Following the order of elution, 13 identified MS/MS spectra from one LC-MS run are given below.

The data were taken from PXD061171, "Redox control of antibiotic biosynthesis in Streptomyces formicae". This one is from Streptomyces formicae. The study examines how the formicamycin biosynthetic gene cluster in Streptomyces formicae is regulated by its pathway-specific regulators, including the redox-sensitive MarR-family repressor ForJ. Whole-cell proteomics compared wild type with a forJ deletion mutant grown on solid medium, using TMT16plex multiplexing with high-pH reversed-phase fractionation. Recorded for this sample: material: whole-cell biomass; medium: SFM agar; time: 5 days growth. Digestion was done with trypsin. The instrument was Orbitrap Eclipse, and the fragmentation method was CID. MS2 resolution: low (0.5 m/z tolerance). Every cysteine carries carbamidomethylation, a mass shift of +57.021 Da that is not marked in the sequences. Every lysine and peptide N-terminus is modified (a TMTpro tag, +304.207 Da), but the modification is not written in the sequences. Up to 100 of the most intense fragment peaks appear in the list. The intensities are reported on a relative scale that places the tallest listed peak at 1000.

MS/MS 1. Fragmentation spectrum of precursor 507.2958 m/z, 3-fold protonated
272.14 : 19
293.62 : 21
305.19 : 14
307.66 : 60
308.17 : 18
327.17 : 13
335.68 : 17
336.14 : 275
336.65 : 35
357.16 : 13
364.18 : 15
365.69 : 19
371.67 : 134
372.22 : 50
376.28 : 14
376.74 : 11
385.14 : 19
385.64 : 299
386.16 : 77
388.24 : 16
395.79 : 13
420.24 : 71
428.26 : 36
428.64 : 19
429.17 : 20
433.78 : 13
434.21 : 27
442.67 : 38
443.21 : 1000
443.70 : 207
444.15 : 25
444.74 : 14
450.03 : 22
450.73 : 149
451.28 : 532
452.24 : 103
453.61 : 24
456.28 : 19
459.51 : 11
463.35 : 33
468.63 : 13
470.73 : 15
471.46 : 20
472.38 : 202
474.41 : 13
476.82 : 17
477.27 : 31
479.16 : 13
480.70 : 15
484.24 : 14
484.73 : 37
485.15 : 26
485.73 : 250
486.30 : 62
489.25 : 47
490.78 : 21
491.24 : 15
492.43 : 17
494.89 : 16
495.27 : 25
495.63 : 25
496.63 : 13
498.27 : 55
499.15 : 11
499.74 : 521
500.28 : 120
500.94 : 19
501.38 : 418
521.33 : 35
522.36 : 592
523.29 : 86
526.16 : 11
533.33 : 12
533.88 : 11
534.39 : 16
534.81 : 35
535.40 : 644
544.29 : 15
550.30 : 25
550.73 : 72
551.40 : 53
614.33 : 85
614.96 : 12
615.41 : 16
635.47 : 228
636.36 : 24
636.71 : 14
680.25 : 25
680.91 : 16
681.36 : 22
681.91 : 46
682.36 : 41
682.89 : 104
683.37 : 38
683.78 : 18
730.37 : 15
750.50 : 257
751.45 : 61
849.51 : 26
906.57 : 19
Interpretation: N[Deamidated]GHGVDLAK
Estimated confidence: very high, 99%
Fragment assignments: 443.21 [b_6 2+], 535.40 [b_8 2+], 522.36 [y_2], 451.28 [y_1], 499.74 [b_7 2+], 501.38 [prec-H2O 3+], 385.64 [b_5 2+], 336.14 [b_4 2+], 750.50 [y_4], 635.47 [y_3], 452.24 [y_1 isotope], 523.29 [y_2 isotope], 614.33 [b_3], 420.24 [b_1], 751.45 [y_4 isotope], 477.27 [b_2], 849.51 [y_5], 636.36 [y_3 isotope]

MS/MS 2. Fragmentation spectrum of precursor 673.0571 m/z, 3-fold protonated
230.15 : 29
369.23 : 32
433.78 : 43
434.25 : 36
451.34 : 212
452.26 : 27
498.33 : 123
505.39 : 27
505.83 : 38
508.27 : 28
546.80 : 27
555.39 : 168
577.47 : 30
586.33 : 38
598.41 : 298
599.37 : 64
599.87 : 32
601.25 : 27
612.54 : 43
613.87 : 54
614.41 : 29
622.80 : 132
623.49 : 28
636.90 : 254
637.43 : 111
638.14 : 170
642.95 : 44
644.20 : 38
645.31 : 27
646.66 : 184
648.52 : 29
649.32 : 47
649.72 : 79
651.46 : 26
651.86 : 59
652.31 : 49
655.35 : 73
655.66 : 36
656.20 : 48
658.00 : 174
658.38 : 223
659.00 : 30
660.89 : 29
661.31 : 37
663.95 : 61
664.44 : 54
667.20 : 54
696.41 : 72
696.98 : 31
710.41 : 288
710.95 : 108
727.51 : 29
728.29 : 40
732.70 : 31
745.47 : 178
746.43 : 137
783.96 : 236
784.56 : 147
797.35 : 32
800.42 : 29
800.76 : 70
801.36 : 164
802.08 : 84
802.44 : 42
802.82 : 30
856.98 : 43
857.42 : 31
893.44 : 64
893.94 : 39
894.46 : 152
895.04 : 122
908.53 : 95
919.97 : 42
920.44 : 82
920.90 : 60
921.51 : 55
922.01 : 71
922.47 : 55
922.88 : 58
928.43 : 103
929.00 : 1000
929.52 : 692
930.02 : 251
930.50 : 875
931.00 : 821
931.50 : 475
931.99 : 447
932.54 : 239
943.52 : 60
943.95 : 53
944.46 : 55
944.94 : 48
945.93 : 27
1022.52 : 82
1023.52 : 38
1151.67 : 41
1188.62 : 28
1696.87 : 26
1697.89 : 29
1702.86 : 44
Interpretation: KEENYFFK
Estimated confidence: high, 90%
Fragment assignments: 598.41 [y_2], 710.41 [b_6 2+], 636.90 [b_5 2+], 783.96 [b_7 2+], 451.34 [y_1], 745.47 [y_3], 555.39 [b_4 2+], 498.33 [b_3 2+], 908.53 [y_4], 1022.52 [y_5], 599.37 [y_2 isotope], 1151.67 [y_6], 1023.52 [y_5 isotope], 727.51 [y_3-H2O], 452.26 [y_1 isotope]

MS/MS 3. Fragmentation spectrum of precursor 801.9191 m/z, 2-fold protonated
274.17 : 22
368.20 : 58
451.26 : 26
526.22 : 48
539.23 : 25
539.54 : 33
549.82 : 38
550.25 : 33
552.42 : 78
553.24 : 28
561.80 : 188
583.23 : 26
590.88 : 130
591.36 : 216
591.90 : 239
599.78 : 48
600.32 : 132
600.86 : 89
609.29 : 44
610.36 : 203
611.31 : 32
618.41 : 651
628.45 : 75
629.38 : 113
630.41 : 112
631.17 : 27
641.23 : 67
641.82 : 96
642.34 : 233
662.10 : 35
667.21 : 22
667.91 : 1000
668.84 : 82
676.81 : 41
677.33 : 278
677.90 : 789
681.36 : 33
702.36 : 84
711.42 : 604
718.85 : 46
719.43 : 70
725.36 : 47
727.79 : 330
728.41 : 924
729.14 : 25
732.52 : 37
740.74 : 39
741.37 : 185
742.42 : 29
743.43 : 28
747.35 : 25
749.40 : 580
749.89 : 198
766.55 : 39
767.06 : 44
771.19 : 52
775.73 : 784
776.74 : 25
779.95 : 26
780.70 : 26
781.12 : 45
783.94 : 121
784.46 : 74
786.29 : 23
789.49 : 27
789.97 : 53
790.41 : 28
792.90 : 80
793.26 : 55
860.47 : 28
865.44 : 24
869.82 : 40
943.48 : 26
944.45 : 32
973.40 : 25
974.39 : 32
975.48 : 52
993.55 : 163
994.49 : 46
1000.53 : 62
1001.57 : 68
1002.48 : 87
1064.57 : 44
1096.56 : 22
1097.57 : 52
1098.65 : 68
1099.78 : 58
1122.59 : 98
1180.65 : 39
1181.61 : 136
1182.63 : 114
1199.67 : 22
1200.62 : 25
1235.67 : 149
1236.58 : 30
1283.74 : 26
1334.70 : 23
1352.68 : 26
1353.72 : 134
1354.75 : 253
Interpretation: YAAPGTEGAIVSY
Estimated confidence: high, 90%
Fragment assignments: 591.36 [y_6-H2O], 610.36 [b_3], 993.55 [y_10], 1235.67 [b_10], 1122.59 [b_9], 552.42 [y_5], 368.20 [y_3], 975.48 [y_10-H2O], 1064.57 [y_11], 609.29 [y_6], 611.31 [b_3 isotope], 1236.58 [b_10 isotope], 553.24 [y_5 isotope], 539.23 [b_2], 865.44 [b_6], 1334.70 [b_11]

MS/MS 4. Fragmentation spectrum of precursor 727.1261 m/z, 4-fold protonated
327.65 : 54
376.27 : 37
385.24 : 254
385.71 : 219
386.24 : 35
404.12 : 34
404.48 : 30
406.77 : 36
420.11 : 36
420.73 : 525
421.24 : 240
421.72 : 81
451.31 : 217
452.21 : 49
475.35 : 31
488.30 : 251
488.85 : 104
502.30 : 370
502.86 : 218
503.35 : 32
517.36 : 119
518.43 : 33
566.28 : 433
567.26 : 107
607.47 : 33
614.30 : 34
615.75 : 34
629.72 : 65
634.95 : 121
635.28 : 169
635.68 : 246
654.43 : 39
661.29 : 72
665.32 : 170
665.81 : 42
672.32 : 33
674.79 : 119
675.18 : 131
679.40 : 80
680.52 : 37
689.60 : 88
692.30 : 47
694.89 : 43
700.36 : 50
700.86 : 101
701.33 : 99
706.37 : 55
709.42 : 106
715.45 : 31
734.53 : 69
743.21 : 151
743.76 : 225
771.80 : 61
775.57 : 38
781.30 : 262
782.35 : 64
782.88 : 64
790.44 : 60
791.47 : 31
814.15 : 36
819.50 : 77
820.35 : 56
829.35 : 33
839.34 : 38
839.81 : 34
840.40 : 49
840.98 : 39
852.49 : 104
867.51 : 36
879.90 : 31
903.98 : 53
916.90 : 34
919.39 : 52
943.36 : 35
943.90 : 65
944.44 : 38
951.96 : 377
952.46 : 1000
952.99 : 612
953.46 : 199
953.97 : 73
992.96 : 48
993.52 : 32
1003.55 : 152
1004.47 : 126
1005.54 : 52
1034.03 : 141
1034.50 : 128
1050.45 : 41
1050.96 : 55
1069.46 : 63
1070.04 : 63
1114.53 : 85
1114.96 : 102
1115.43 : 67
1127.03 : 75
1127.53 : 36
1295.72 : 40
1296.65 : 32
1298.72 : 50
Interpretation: VLHDAYPELNEASAFDQIDK and a sodium ion in place of a proton (+21.982 Da), position not fixed by the fragments
Estimated confidence: high, 90%
Fragment assignments: 952.46 [y_14 2+], 420.73 [b_5 2+], 566.28 [y_2], 502.30 [b_6 2+], 385.24 [b_4 2+], 451.31 [y_1], 1003.55 [b_6], 517.36 [b_2], 567.26 [y_2 isotope], 1114.53 [b_17 2+], 679.40 [y_3], 1298.72 [y_9], 452.21 [y_1 isotope], 840.40 [b_5], 654.43 [b_3], 680.52 [y_3 isotope], 518.43 [b_2 isotope]

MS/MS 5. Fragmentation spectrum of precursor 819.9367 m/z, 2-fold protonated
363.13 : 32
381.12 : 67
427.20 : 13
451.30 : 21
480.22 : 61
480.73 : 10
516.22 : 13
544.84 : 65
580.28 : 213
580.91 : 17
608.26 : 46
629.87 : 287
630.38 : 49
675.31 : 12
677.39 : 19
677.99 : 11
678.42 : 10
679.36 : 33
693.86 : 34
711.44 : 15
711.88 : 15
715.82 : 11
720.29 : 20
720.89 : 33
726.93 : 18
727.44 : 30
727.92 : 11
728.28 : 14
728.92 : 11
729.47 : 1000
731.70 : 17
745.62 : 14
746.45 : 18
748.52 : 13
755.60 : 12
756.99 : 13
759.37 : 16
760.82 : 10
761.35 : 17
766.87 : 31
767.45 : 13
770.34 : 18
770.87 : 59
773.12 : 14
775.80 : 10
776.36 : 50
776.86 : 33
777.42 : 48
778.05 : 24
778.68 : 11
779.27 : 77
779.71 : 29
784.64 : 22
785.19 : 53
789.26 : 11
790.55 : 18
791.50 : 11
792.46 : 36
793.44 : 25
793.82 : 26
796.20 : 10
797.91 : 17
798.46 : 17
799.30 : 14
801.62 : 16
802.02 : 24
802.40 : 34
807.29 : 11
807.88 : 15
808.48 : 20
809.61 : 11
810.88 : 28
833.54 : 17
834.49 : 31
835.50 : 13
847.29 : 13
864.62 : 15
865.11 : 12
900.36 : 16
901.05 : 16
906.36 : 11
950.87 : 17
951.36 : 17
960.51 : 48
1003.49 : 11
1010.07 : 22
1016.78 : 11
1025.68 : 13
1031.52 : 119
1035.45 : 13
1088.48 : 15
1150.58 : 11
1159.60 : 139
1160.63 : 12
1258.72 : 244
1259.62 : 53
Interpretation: ALDAGDLAGAVQAY
Estimated confidence: very high, 99%
Fragment assignments: 1258.72 [b_11], 1159.60 [b_10], 1031.52 [b_8], 381.12 [y_3], 480.22 [y_4], 1259.62 [b_11 isotope], 960.51 [b_7], 608.26 [y_6], 792.46 [y_8], 679.36 [y_7], 363.13 [y_3-H2O], 810.88 [prec-H2O 2+], 1160.63 [b_10 isotope]

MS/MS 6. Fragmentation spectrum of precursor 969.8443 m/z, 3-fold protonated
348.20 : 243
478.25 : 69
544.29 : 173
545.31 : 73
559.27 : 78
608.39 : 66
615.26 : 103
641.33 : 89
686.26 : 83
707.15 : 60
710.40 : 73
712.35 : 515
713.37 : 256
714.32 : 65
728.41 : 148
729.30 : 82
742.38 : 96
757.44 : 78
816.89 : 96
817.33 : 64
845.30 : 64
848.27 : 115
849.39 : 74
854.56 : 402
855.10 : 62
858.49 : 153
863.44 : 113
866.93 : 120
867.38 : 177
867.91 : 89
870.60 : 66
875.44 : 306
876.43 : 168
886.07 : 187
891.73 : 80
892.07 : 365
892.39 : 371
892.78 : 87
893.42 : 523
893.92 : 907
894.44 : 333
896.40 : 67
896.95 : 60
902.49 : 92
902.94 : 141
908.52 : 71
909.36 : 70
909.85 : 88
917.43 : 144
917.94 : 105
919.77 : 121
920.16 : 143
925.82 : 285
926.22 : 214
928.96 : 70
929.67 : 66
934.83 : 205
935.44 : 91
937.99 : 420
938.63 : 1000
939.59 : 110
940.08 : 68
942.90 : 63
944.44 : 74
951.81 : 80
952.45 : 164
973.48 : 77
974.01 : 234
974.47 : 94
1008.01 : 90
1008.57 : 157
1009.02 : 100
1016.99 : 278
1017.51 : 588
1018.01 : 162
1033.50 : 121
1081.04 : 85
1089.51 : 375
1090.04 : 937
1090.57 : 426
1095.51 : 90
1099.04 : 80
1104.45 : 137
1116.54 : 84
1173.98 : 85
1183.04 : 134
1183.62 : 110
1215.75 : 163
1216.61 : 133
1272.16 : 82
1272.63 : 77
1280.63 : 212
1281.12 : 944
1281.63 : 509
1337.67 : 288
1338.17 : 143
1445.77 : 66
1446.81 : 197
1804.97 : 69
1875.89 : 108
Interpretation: VVDITGQVVTEDATAAASYPAPVITD
Estimated confidence: high, 90%
Fragment assignments: 1281.12 [b_23 2+], 893.42 [b_15-H2O 2+], 712.35 [y_7], 937.99 [b_16 2+], 1089.51 [b_19-H2O 2+], 875.44 [y_8], 1337.67 [b_24 2+], 1016.99 [b_18 2+], 713.37 [y_7 isotope], 348.20 [y_3], 974.01 [b_17 2+], 867.38 [b_14 2+], 544.29 [y_5], 876.43 [y_8 isotope], 1215.75 [b_9], 902.94 [b_15 2+], 1104.45 [y_11], 1183.04 [b_21 2+], 1216.61 [b_9 isotope], 1033.50 [y_10], 615.26 [y_6], 816.89 [b_13 2+], 1008.01 [b_18-H2O 2+], 1116.54 [b_8], 944.44 [y_9-H2O], 545.31 [y_5 isotope], 928.96 [b_16-H2O 2+], 1445.77 [b_11], 608.39 [b_9 2+]

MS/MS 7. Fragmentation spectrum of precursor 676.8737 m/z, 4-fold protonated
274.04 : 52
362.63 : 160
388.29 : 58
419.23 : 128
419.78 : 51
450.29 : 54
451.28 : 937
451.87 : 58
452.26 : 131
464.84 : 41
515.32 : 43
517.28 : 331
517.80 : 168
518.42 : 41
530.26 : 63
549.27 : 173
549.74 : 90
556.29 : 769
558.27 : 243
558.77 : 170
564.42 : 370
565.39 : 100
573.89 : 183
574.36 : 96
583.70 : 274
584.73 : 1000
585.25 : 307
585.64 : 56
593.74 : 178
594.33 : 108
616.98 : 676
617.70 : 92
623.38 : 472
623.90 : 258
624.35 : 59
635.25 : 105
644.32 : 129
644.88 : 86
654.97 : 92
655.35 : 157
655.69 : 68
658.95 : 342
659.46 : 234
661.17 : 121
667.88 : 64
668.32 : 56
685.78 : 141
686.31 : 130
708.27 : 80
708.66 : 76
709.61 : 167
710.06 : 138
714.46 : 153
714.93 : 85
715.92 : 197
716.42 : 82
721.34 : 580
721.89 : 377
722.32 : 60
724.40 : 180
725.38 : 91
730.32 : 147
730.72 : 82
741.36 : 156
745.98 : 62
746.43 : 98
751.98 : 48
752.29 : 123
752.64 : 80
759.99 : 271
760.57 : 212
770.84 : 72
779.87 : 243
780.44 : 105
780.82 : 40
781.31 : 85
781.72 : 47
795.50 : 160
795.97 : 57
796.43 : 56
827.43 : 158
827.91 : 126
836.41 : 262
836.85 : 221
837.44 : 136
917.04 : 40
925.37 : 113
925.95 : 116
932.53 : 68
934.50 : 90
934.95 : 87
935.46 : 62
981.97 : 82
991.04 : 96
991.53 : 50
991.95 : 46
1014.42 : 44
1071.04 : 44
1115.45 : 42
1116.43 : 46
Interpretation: SDAYTGDTATTAVLPVLCLK
Estimated confidence: very high, 99%
Fragment assignments: 451.28 [y_1], 721.34 [b_12-H2O 2+], 623.38 [y_8 2+], 564.42 [y_2], 658.95 [y_9 2+], 517.28 [y_6 2+], 759.99 [y_11 2+], 836.41 [b_14 2+], 779.87 [b_13 2+], 724.40 [y_3], 709.61 [y_10 2+], 795.50 [y_12 2+], 741.36 [b_4], 730.32 [b_12 2+], 644.32 [b_10 2+], 565.39 [y_2 isotope], 991.04 [b_17 2+], 725.38 [y_3 isotope], 934.50 [b_16 2+], 1071.04 [b_18 2+], 1014.42 [b_7], 1115.45 [b_8]

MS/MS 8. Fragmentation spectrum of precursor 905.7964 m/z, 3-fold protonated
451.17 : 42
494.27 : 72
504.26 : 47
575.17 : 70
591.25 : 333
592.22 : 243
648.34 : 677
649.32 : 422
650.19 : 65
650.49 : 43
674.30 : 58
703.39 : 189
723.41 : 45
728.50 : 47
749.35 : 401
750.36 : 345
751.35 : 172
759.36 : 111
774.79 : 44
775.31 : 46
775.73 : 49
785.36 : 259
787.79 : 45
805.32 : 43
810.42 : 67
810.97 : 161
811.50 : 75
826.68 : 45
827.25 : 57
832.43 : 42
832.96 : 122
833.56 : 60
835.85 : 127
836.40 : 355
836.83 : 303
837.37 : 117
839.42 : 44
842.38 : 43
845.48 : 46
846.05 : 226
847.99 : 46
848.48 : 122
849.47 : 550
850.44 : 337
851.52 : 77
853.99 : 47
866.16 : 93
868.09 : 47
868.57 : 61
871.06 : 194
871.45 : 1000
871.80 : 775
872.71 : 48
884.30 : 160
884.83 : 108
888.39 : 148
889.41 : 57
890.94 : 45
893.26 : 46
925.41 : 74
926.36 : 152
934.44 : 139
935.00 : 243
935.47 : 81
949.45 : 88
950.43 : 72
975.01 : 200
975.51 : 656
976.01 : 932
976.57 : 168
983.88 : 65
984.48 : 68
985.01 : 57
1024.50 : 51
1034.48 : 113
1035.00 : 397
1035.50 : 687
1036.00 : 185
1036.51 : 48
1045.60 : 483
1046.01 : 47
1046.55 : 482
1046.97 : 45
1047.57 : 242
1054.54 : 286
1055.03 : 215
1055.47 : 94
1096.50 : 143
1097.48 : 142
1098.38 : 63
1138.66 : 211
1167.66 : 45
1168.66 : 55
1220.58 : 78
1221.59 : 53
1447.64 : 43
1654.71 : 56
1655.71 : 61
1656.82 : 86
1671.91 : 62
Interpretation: GTWTVPVPGDAYAFTVTGPN[Deamidated]GFR
Estimated confidence: high, 90%
Fragment assignments: 648.34 [y_6], 849.47 [b_5], 1045.60 [b_7], 749.35 [y_7], 1035.00 [b_17 2+], 850.44 [b_5 isotope], 591.25 [y_5], 1054.54 [b_18-H2O 2+ or b_18-NH3 2+], 884.30 [b_14 2+], 1096.50 [y_10], 934.44 [b_15 2+ or y_18 2+], 835.85 [y_16 2+], 848.48 [y_8], 949.45 [y_9], 494.27 [y_4], 810.42 [b_13 2+], 1167.66 [y_11]

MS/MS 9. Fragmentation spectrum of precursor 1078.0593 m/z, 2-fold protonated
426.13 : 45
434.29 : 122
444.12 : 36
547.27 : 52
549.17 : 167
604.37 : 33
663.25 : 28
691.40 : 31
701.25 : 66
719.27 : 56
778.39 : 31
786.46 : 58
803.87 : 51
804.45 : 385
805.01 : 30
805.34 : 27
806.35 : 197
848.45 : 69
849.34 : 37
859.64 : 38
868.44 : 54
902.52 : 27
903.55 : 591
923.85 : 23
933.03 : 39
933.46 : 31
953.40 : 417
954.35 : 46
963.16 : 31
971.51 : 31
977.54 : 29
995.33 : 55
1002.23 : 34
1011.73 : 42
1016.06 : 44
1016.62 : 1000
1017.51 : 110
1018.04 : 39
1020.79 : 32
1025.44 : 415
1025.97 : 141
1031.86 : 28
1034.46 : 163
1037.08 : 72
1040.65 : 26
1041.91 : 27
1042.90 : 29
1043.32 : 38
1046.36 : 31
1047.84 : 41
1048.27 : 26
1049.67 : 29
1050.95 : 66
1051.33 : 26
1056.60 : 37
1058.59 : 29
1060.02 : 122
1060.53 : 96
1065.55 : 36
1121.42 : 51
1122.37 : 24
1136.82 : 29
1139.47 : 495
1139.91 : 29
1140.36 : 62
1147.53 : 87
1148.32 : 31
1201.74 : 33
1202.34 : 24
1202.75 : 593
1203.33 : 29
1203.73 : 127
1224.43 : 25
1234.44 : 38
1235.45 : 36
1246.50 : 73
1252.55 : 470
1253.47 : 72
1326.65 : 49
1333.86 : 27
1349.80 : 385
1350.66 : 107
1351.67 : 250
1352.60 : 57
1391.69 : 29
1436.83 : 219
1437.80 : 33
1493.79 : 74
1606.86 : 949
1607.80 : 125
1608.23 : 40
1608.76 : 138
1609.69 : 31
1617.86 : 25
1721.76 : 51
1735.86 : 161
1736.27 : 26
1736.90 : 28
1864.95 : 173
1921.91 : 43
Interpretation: EIGSIVLGEFSGIEEGQS
Estimated confidence: very high, 99%
Fragment assignments: 1016.62 [b_7], 1606.86 [b_13], 1202.75 [b_9], 903.55 [b_6], 1139.47 [y_11], 1252.55 [y_12], 953.40 [y_9], 804.45 [b_5], 1349.80 [b_10], 1351.67 [y_13], 1436.83 [b_11], 806.35 [y_8], 1864.95 [b_15], 549.17 [y_5], 1735.86 [b_14], 1608.76 [y_16], 1607.80 [b_13 isotope], 434.29 [b_1], 1017.51 [b_7 isotope], 1350.66 [b_10 isotope], 1493.79 [b_12], 1253.47 [y_12 isotope], 701.25 [y_7-H2O], 786.46 [b_5-H2O], 1352.60 [y_13 isotope], 719.27 [y_7], 547.27 [b_2], 1721.76 [y_17], 1121.42 [y_11-H2O], 954.35 [y_9 isotope], 1921.91 [b_16], 1437.80 [b_11 isotope], 604.37 [b_3], 691.40 [b_4], 1609.69 [y_16 isotope]

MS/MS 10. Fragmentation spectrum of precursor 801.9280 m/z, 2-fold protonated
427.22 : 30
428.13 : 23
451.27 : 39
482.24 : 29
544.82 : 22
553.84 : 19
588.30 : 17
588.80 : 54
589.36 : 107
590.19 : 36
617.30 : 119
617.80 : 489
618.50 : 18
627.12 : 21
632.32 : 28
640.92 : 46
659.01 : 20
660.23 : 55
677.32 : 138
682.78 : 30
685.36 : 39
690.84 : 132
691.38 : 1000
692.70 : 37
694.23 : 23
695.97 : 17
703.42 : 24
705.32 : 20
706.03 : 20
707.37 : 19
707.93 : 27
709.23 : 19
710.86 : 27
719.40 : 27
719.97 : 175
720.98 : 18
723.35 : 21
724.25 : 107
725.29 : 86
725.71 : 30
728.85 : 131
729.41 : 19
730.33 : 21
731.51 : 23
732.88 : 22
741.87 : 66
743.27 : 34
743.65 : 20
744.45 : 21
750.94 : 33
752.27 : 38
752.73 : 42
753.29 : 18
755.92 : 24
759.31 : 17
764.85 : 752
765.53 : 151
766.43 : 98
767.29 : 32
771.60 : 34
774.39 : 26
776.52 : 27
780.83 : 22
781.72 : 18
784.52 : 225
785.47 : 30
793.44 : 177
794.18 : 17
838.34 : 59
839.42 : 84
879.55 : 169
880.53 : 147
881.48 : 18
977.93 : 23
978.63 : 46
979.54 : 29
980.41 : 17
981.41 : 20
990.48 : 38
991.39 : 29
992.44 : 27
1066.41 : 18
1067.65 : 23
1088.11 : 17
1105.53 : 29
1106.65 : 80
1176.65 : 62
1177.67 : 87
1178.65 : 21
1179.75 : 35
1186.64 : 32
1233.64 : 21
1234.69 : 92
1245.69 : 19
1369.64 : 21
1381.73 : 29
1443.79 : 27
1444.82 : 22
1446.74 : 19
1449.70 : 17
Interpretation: LYAINPEAGFFG
Estimated confidence: high, 90%
Fragment assignments: 879.55 [b_5], 765.53 [b_4], 724.25 [y_7], 766.43 [b_4 isotope], 1176.65 [b_8], 838.34 [y_8], 427.22 [y_4], 1105.53 [b_7], 1233.64 [b_9]

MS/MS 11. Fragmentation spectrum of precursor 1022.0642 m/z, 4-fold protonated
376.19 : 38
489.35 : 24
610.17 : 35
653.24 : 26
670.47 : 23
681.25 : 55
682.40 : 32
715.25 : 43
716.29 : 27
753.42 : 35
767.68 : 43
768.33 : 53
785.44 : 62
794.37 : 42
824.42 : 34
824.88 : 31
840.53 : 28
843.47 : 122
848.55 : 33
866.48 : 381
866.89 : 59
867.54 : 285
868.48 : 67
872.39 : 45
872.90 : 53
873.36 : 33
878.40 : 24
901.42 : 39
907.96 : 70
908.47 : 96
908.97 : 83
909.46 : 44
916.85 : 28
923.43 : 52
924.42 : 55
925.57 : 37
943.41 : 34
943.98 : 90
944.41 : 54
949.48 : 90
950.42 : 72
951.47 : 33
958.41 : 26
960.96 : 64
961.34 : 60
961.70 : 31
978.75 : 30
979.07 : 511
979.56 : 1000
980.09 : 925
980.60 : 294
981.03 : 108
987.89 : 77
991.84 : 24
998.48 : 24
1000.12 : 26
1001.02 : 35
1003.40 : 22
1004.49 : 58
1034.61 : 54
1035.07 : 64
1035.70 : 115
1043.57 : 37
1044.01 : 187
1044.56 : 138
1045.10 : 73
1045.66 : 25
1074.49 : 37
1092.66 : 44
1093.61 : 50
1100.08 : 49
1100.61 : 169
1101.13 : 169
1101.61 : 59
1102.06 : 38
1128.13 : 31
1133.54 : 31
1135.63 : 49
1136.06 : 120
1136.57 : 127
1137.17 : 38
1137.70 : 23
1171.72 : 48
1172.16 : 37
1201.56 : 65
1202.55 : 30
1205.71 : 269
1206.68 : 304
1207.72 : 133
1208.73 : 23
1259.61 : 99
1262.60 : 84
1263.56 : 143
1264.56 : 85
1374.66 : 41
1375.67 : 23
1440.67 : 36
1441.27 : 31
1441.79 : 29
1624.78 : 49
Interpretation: AIYTLPELPYDYAALEPVINPQIIELHHDK selected as M+1
Estimated confidence: high, 85%
Fragment assignments: 979.56 [y_14 2+], 866.48 [b_5], 1205.71 [b_8], 1044.01 [y_15 2+], 1100.61 [y_16 2+], 1136.06 [y_17 2+], 1092.66 [b_7], 376.19 [b_1], 753.42 [b_4], 848.55 [b_5-H2O], 840.53 [y_4], 489.35 [b_2]

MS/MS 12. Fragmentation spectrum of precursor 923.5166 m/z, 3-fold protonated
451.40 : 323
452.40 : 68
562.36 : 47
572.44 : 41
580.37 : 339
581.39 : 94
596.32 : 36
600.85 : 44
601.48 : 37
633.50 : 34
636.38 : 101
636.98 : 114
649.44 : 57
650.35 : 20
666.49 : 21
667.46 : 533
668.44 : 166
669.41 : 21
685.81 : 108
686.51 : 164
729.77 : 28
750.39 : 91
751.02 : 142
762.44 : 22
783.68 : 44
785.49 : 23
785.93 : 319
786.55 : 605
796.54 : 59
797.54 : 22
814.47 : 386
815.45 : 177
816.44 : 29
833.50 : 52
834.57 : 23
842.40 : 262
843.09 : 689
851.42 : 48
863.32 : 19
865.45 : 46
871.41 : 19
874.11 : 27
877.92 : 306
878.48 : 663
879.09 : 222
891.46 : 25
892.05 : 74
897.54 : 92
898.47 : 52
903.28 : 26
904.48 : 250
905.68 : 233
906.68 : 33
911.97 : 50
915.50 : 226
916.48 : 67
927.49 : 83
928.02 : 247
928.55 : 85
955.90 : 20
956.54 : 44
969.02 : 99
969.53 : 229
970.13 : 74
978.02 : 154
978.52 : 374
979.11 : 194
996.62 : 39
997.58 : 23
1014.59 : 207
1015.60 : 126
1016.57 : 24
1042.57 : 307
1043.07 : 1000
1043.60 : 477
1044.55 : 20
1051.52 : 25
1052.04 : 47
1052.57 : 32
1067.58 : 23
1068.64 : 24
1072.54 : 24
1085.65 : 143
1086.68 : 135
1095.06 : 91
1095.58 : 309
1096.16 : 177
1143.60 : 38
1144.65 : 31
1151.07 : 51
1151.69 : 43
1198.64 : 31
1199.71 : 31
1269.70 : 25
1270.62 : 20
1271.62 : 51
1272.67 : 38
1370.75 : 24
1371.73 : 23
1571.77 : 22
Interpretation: SAAVEAAPAAGAVEALAVTFSEK
Estimated confidence: very high, 99%
Fragment assignments: 878.48 [b_17 2+], 667.46 [y_3], 814.47 [y_4], 978.52 [b_19 2+], 580.37 [y_2], 451.40 [y_1], 785.93 [b_15 2+], 1095.58 [b_21 2+], 1042.57 [b_20-H2O 2+], 842.40 [b_16 2+], 904.48 [b_7], 915.50 [y_5], 1014.59 [y_6], 668.44 [y_3 isotope], 1085.65 [y_7], 1015.60 [y_6 isotope], 685.81 [b_13 2+], 636.38 [b_12 2+], 969.02 [y_17 2+ or b_19-H2O 2+], 581.39 [y_2 isotope], 897.54 [y_5-H2O], 750.39 [b_14 2+], 927.49 [b_18 2+], 452.40 [y_1 isotope], 916.48 [y_5 isotope], 796.54 [y_4-H2O], 649.44 [y_3-H2O], 833.50 [b_6], 1271.62 [b_12], 562.36 [y_2-H2O], 600.85 [b_11 2+], 996.62 [y_6-H2O], 1143.60 [b_10], 1272.67 [b_12 isotope], 633.50 [b_4], 1198.64 [y_8], 1269.70 [y_9], 1072.54 [b_9], 1370.75 [b_13], 834.57 [b_6 isotope], 1067.58 [y_7-H2O], 1371.73 [b_13 isotope], 762.44 [b_5], 1270.62 [y_9 isotope]

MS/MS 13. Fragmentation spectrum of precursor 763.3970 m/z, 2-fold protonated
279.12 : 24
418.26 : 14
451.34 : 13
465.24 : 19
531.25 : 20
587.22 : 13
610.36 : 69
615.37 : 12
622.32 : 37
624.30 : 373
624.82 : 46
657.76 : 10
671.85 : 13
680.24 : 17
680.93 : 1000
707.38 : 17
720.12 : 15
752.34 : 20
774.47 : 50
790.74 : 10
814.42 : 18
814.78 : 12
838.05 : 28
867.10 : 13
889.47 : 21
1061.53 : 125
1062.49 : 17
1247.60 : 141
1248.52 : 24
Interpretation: INEIDGDWLF
Estimated confidence: high, 90%
Fragment assignments: 1247.60 [b_8], 1061.53 [b_7], 774.47 [b_4], 279.12 [y_2], 1248.52 [b_8 isotope], 889.47 [b_5], 465.24 [y_3], 1062.49 [b_7 isotope], 418.26 [b_1]